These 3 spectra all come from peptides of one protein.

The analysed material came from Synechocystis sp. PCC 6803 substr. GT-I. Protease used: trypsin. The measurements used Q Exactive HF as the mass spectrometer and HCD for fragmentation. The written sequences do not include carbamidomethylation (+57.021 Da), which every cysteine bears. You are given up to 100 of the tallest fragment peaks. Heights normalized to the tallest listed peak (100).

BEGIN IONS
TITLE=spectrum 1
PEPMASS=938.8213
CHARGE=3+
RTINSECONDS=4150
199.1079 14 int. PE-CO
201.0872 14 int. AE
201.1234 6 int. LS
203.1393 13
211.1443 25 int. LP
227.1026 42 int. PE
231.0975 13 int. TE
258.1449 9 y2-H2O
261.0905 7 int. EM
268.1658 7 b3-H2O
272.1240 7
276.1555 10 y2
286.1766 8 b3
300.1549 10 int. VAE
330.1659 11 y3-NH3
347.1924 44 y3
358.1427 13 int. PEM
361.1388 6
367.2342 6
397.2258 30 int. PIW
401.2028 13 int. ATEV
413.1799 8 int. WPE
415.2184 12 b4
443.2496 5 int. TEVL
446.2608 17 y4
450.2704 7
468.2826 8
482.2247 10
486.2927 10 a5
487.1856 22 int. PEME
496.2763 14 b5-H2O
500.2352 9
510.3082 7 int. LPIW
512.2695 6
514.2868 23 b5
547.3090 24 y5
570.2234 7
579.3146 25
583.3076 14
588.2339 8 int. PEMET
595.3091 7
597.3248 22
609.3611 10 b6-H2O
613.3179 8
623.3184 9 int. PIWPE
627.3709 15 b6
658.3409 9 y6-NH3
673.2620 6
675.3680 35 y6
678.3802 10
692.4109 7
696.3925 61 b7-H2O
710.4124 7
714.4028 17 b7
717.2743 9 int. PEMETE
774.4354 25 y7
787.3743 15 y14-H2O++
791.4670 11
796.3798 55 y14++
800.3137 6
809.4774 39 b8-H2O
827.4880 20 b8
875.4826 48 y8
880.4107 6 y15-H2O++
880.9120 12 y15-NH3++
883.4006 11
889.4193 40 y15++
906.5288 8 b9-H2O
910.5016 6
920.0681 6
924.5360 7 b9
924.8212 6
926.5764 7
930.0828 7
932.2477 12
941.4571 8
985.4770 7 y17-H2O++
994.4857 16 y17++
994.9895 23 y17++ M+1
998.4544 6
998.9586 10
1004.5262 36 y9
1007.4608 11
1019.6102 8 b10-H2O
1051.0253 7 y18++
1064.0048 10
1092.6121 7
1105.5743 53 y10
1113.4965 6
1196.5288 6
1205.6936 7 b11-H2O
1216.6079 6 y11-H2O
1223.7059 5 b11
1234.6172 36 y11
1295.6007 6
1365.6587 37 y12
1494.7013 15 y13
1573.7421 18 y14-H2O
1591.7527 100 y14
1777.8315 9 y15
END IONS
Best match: LATEVLSLPIWPEMETETVQTVAEK
P(correct): 99%

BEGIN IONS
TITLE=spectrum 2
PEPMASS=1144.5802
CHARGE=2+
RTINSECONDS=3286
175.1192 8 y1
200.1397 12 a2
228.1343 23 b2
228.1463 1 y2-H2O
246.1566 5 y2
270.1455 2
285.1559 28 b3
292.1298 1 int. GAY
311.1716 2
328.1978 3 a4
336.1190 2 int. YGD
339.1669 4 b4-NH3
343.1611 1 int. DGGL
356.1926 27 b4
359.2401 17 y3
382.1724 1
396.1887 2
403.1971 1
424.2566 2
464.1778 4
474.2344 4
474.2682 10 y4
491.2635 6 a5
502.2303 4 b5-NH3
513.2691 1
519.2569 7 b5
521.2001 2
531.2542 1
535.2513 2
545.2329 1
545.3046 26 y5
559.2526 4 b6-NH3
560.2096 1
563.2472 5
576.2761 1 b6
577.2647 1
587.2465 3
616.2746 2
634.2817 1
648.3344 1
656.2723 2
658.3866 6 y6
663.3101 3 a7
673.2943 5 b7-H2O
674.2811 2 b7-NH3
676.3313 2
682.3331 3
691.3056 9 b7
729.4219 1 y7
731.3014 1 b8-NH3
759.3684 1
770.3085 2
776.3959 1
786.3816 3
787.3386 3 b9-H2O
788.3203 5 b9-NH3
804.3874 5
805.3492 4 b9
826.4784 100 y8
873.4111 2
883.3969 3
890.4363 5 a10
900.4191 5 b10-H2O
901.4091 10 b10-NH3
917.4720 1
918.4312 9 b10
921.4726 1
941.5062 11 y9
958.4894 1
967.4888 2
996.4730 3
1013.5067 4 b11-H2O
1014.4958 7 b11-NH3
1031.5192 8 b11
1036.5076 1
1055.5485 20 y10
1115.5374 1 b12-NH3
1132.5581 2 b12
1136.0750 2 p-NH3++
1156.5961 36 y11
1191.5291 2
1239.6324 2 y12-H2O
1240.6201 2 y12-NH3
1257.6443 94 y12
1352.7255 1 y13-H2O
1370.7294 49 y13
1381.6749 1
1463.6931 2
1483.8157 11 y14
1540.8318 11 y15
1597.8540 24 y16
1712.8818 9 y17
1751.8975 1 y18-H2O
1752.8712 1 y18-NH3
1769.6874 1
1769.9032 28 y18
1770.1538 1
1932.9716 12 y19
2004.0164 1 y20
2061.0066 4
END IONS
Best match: NLGAYGDGGLITTNDPAIADLAR
P(correct): 99%

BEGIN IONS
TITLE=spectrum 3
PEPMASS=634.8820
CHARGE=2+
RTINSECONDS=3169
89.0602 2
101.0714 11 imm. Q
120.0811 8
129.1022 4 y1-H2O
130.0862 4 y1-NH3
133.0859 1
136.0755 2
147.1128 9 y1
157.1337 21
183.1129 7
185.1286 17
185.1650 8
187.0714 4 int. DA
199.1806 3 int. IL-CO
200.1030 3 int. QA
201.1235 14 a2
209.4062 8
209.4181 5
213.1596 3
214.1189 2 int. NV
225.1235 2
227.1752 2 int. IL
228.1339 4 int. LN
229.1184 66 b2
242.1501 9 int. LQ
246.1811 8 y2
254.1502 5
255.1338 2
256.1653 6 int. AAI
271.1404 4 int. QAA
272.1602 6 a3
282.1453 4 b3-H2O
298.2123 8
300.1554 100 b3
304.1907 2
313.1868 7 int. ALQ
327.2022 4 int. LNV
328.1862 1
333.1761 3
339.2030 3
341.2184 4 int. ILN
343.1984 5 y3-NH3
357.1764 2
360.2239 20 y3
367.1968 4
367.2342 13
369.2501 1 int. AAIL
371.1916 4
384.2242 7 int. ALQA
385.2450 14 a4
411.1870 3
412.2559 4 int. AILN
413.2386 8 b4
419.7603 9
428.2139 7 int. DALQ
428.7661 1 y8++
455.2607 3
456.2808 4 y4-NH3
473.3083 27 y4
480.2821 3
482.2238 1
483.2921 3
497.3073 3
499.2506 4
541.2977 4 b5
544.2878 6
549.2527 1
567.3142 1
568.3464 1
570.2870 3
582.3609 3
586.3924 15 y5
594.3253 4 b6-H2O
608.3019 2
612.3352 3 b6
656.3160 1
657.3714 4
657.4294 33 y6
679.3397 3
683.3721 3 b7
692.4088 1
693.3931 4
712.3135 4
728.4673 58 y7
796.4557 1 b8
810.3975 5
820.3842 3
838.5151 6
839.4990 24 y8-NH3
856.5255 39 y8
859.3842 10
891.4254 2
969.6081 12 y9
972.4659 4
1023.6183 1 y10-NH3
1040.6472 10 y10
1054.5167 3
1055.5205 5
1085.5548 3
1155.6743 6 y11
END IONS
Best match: LDALQAAILNVK
P(correct): 99%
Looks chimeric with: IALLFYTDGEK, charge 2, m/z 635.34; its peaks: b2 (185.1286) | b3 (298.2123) | y3 (333.1761) | y5 (549.2527) | y6 (712.3135) | y7 (859.3842) | y8 (972.4659) | y9 (1085.5548)

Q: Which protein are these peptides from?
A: Pleiotropic regulatory protein (degT, P74668).

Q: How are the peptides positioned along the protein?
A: NLGAYGDGGLITTNDPAIADLAR (206-228), LDALQAAILNVK (250-261), LATEVLSLPIWPEMETETVQTVAEK (353-377).

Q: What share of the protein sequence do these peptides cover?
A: The sequence coverage is 60 of 385 residues, equal to 16%.